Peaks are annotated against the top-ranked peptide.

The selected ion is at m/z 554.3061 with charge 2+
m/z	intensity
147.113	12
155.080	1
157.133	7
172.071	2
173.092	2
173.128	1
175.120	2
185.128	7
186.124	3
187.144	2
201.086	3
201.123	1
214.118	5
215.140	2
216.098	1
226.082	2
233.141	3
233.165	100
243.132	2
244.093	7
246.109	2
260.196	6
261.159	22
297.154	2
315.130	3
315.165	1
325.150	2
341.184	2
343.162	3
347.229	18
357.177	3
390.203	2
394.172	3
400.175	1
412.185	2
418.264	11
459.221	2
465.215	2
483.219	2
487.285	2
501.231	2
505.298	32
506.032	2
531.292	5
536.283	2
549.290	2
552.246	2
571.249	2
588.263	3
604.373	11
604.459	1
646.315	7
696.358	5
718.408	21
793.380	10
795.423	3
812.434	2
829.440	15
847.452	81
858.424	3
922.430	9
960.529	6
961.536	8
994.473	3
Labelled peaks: 147.113 -> y1 +K, 260.196 -> y2 +L, 347.229 -> y3 +S, 418.264 -> y4 +A, 505.298 -> y5 +S, 718.408 -> y7 +NV, 847.452 -> y8 +E, 960.529 -> y9 +I, 261.159 -> b2 +FI, 390.203 -> b3 +E, 487.285 -> y5-H2O, 829.440 -> y8-H2O, 233.165 -> a2, 173.128 -> internal SL-CO, 186.124 -> internal NV-CO, 201.123 -> internal SL, 214.118 -> internal NV, 215.140 -> internal IE-CO, 216.098 -> internal EN-CO, 226.082 -> internal EN-H2O, 243.132 -> internal IE, 244.093 -> internal EN, 246.109 -> internal SAS, 325.150 -> internal ENV-H2O, 343.162 -> internal ENV, 357.177 -> internal IEN
Candidate: FIENVSASLK - firm
Modifications: none
Calculated monoisotopic mass: 1106.5972 Da
Precursor mass error: +0.4 ppm
Matched intensity: 74%
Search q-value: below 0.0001
Observed mass: 1106.598 Da
Order not fixed by the main ion series: N4-V5

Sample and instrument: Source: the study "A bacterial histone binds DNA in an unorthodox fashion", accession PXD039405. Recorded for this sample: organism: Bdellovibrio bacteriovorus; material: cells; extract: whole cell extract; method: Q Exactive, HCD, 120 min gradient. The digesting enzyme was trypsin. Ions fragmented via HCD.